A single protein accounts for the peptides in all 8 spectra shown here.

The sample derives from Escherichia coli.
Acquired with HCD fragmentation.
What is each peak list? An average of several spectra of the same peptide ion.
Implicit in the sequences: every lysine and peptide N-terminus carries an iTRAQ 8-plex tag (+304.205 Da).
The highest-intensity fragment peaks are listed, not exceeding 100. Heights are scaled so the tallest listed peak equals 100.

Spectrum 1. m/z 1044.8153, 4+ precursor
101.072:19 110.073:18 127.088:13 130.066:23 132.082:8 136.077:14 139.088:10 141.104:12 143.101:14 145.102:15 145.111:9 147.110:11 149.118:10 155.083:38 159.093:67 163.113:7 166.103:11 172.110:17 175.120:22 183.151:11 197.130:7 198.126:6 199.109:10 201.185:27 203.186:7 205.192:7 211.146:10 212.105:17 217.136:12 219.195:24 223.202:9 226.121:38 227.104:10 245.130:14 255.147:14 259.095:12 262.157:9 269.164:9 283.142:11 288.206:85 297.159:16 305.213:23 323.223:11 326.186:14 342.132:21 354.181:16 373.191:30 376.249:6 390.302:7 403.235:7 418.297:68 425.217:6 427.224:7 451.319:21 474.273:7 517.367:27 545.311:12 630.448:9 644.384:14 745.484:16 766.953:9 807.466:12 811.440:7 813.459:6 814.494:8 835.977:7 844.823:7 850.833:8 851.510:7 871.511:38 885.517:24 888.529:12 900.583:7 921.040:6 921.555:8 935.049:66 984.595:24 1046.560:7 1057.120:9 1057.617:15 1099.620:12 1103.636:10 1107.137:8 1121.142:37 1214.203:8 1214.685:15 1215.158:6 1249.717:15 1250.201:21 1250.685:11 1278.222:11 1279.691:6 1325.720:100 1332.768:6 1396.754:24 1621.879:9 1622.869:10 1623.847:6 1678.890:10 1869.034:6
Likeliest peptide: IVIDSGVDSGRPIGVVPFQWAGPGAAPEDIGGIVAADLR 0.99
Fragment ions: 1325.720 (y13), 288.206 (y2), 418.297 (b1), 159.093 (imm. W), 935.049 (b16^2), 226.121 (int AGP), 155.083 (int GP), 871.511 (y9), 1121.142 (b19^2), 373.191 (int PFQ), 517.367 (b2), 885.517 (b15^2), 984.595 (y10), 1396.754 (y14), 305.213 (intact tag), 175.120 (y1), 342.132 (int PED), 1250.201 (b21^2 iso1), 101.072 (imm. Q), 212.105 (int GPG), 297.159 (int PGAA), 745.484 (b4), 1057.617 (b18^2 iso1), 1249.717 (b21^2), 245.130 (int PF), 644.384 (y6), 127.088 (int GP-CO), 545.311 (y5), 1099.620 (y11), 217.136 (int PF-CO), 807.466 (b13^2), 1250.685 (b21^2 iso2), 1278.222 (b22^2), 283.142 (int AGPG), 183.151 (int PI-CO), 1678.890 (y18), 211.146 (int PI), 199.109 (int PE-CO), 1103.636 (b8), 227.104 (int PE), 1622.869 (y17 iso1), 630.448 (b3), 1057.120 (b18^2), 1621.879 (y17), 814.494 (y8), 390.302 (a1), 811.440 (y17^2), 403.235 (y3), 197.130 (int VP), 835.977 (b14^2), 474.273 (y4), 1623.847 (y17 iso2)

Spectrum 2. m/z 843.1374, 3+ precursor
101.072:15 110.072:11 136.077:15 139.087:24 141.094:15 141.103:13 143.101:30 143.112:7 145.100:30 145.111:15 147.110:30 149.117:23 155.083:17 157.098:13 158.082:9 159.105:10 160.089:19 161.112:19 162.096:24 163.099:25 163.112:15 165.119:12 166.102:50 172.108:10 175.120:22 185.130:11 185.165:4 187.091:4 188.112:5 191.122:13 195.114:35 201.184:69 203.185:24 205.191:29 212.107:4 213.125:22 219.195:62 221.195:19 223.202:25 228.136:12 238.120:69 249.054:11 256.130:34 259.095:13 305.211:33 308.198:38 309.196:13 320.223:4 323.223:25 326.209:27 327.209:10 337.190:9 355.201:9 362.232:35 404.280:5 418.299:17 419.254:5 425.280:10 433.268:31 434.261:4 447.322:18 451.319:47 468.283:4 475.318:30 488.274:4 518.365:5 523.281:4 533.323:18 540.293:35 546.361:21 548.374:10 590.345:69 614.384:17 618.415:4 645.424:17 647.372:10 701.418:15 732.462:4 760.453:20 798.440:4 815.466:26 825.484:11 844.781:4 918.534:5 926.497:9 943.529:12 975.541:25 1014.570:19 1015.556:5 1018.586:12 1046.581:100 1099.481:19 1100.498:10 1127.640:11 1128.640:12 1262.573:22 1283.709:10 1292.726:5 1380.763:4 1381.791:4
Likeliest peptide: QLVDTGGAPGTVLAQNSYK 0.99
Fragment ions: 1046.581 (b8), 238.120 (int PGT-H2O), 451.319 (y1), 256.130 (int PGT), 305.211 (intact tag), 433.268 (b1), 815.466 (y4), 975.541 (b7), 546.361 (b2), 760.453 (b4), 1014.570 (y6), 645.424 (b3), 614.384 (y2), 101.072 (imm. Q), 136.077 (imm. Y), 701.418 (y3), 1018.586 (a8), 943.529 (y5), 1128.640 (y7 iso1), 1127.640 (y7), 1283.709 (b11-H2O), 355.201 (int PGTV), 926.497 (y5-NH3), 518.365 (a2), 1015.556 (y6 iso1), 918.534 (b6), 468.283 (int PGTVL), 732.462 (a4), 798.440 (y4-NH3)

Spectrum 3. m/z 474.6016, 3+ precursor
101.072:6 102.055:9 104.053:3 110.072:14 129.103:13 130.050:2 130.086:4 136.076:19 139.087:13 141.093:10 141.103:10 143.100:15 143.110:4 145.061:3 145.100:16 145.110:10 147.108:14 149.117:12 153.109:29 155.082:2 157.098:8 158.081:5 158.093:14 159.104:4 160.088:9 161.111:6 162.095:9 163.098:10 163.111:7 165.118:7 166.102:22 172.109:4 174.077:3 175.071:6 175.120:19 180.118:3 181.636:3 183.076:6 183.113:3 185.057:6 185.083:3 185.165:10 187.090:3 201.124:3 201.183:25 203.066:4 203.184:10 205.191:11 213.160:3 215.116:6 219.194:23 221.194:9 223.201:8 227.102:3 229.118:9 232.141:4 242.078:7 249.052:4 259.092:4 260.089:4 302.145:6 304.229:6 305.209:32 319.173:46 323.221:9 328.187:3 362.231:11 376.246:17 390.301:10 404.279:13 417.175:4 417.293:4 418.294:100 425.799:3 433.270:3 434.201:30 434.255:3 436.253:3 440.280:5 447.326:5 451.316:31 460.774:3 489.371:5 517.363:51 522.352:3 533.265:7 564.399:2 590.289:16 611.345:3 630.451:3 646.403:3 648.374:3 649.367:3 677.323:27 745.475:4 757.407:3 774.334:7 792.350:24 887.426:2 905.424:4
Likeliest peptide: IVIDSGVDSGR 0.99
Fragment ions: 418.294 (b1), 517.363 (b2), 319.173 (y3), 305.209 (intact tag), 434.201 (y4), 677.323 (y7), 792.350 (y8), 175.120 (y1), 590.289 (y6), 158.093 (y1-NH3), 390.301 (a1), 160.088 (y3^2), 774.334 (y8-H2O), 533.265 (y5), 242.078 (int DSG-H2O), 215.116 (y2-NH3), 302.145 (y3-NH3), 489.371 (a2), 417.175 (y4-NH3), 232.141 (y2), 745.475 (b4), 905.424 (y9), 260.089 (int DSG), 328.187 (int VID), 630.451 (b3), 887.426 (y9-H2O)

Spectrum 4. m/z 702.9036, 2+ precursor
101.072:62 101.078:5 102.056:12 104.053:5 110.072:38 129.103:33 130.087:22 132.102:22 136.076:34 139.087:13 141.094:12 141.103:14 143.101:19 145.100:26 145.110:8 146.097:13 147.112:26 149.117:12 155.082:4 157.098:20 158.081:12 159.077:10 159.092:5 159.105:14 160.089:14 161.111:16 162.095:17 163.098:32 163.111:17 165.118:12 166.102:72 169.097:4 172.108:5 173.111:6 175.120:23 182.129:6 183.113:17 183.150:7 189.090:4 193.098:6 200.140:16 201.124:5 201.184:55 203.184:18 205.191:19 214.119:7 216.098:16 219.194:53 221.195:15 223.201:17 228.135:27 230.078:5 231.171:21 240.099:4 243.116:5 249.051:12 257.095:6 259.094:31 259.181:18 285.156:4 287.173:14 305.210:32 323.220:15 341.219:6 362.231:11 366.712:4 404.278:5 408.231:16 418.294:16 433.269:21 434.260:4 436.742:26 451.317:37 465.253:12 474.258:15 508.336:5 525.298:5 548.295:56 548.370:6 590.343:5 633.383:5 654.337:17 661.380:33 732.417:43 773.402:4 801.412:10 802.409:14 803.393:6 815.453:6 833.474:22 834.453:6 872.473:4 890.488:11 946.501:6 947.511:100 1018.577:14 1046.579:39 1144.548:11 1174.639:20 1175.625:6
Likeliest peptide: QDLATGGVQVL 0.99
Fragment ions: 947.511 (b7), 101.072 (imm. Q), 548.295 (b2), 732.417 (b4), 1046.579 (b8), 661.380 (b3), 305.210 (intact tag), 833.474 (b5), 132.102 (y1), 433.269 (b1), 231.171 (y2), 1174.639 (b9), 216.098 (int TGG), 1018.577 (a8), 890.488 (b6), 214.119 (int GGV), 341.219 (y3-H2O), 815.453 (b5-H2O), 1175.625 (b9 iso1), 633.383 (a3), 285.156 (int GVQ), 872.473 (b6-H2O)

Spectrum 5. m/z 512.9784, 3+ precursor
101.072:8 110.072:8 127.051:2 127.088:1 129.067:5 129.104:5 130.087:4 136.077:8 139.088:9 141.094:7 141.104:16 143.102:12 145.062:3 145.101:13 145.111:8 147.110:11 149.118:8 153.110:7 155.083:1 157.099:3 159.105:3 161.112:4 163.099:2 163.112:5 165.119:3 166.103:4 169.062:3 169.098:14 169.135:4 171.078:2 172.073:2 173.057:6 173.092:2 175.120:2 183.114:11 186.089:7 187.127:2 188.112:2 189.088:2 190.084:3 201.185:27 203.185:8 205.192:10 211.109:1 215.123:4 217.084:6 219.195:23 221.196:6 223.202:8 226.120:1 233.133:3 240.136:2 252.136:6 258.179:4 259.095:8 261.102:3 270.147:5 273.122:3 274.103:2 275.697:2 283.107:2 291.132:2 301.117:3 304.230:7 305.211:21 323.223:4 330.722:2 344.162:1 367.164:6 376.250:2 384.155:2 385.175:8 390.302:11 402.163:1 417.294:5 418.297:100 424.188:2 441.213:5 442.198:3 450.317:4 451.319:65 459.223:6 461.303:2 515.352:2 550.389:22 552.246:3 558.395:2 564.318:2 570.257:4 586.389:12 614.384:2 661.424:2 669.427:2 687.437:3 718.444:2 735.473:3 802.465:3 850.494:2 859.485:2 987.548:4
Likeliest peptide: LPATDGQVK 0.99
Fragment ions: 418.297 (b1), 451.319 (y1), 550.389 (y2), 305.211 (intact tag), 586.389 (b3), 390.302 (a1), 385.175 (int PATD), 101.072 (imm. Q), 252.136 (int PAT-H2O), 270.147 (int PAT), 570.257 (int PATDGQ), 987.548 (b7), 802.465 (b5), 687.437 (b4), 735.473 (y4), 301.117 (int DGQ), 442.198 (int PATDG), 558.395 (a3), 661.424 (y3-NH3), 859.485 (b6), 515.352 (b2), 275.697 (y2^2), 718.444 (y4-NH3), 274.103 (int TDG), 850.494 (y5), 669.427 (b4-H2O), 402.163 (int TDGQ)

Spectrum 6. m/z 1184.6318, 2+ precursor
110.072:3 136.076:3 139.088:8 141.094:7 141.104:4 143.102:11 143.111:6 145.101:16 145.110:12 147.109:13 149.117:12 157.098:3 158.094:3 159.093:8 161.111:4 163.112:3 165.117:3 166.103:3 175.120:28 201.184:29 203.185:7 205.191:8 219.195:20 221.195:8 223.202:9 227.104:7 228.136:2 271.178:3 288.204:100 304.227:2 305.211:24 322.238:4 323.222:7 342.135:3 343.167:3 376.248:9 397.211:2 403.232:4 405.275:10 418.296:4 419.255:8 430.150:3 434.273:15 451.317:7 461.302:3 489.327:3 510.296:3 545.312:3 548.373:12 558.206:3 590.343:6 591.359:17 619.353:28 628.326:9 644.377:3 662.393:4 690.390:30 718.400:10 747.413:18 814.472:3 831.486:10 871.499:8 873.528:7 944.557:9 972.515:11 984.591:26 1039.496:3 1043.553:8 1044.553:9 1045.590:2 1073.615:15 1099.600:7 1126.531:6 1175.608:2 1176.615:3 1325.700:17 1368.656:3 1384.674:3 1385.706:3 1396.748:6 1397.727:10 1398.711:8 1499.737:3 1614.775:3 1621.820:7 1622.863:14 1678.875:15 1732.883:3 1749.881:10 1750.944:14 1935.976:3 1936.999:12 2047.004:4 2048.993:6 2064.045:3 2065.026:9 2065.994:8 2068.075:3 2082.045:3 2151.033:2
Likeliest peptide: QWAGPGAAPEDIGGIVAADLR 0.99
Fragment ions: 288.204 (y2), 690.390 (b3), 175.120 (y1), 619.353 (b2), 984.591 (y10), 305.211 (intact tag), 747.413 (b4), 591.359 (a2), 1325.700 (y13), 1678.875 (y18), 972.515 (b7), 1749.881 (y19), 405.275 (a1), 1044.553 (b8 iso1), 871.499 (y9), 159.093 (imm. W), 1043.553 (b8), 1099.600 (y11), 1621.820 (y17), 227.104 (int PE), 1396.748 (y14), 403.232 (y3), 662.393 (a3), 158.094 (y1-NH3), 271.178 (y2-NH3), 1732.883 (y19-NH3), 545.312 (y5), 2064.045 (b19-NH3), 1384.674 (b11), 814.472 (y8), 343.167 (int DIGG), 1935.976 (y20), 342.135 (int PED), 644.377 (y6), 228.136 (int IGG), 1175.608 (prec-H2O^2)

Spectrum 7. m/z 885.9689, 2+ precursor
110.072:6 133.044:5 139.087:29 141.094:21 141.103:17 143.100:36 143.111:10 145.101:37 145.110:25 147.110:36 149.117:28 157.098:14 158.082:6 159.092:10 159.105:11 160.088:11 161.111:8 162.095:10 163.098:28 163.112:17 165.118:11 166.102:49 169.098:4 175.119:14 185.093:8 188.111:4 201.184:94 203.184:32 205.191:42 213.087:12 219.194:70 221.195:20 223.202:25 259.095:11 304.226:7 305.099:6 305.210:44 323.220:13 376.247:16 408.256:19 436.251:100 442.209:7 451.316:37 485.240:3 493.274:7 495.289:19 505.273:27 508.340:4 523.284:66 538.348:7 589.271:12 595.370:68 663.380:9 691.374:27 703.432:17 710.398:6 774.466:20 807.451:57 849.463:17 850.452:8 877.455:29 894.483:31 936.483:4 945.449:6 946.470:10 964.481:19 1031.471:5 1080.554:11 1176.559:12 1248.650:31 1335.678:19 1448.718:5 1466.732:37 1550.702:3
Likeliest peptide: MSPAWSPDGSK 0.99
Fragment ions: 436.251 (b1), 595.370 (y3), 523.284 (b2), 807.451 (y5), 305.210 (intact tag), 451.316 (y1), 1248.650 (y9), 894.483 (y6), 877.455 (b5), 691.374 (b4), 505.273 (b2-H2O), 408.256 (a1), 964.481 (b6), 495.289 (a2), 1335.678 (y10), 849.463 (a5), 1176.559 (b8), 1080.554 (y7), 159.092 (imm. W), 946.470 (b6-H2O), 663.380 (a4), 850.452 (a5 iso1), 538.348 (y2), 442.209 (int SPAW), 710.398 (y4), 936.483 (a6)

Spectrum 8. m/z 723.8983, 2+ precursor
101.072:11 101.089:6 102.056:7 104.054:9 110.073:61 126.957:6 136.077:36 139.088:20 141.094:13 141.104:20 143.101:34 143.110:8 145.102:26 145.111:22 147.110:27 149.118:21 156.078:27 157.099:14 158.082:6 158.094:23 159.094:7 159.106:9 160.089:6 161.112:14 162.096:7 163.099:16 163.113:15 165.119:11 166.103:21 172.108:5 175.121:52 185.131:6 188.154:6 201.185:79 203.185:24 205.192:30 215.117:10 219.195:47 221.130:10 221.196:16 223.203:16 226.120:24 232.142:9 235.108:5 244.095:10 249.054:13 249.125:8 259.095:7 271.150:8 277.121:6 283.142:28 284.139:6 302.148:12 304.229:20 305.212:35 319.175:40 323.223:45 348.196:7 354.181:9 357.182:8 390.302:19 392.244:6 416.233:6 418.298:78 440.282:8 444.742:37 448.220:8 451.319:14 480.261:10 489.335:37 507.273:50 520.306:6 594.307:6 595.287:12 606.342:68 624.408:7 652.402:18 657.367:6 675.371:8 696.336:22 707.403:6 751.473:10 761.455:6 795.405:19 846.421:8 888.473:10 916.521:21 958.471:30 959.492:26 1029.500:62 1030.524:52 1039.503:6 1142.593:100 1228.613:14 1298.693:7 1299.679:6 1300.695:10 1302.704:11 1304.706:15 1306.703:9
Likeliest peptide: LAYVTFESGR 0.99
Fragment ions: 418.298 (b1), 1029.500 (y9), 175.121 (y1), 319.175 (y3), 489.335 (b2), 136.077 (imm. Y), 305.212 (intact tag), 958.471 (y8), 158.094 (y1-NH3), 696.336 (y6), 390.302 (a1), 795.405 (y7), 652.402 (b3), 302.148 (y3-NH3), 595.287 (y5), 215.117 (y2-NH3), 751.473 (b4), 232.142 (y2), 448.220 (y4), 102.056 (imm. E), 624.408 (a3), 348.196 (int VTF)

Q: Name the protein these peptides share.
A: Tol-Pal system protein TolB (tolB, P0A855).

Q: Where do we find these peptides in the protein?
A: IVIDSGVDSGR (25-35), IVIDSGVDSGRPIGVVPFQWAGPGAAPEDIGGIVAADLR (25-63), QWAGPGAAPEDIGGIVAADLR (43-63), QLVDTGGAPGTVLAQNSYK (117-135), MSPAWSPDGSK (203-213), LAYVTFESGR (214-223), QDLATGGVQVL (361-371), LPATDGQVK (414-422).

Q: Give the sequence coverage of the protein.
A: That is 99 of 430 residues, so 23%.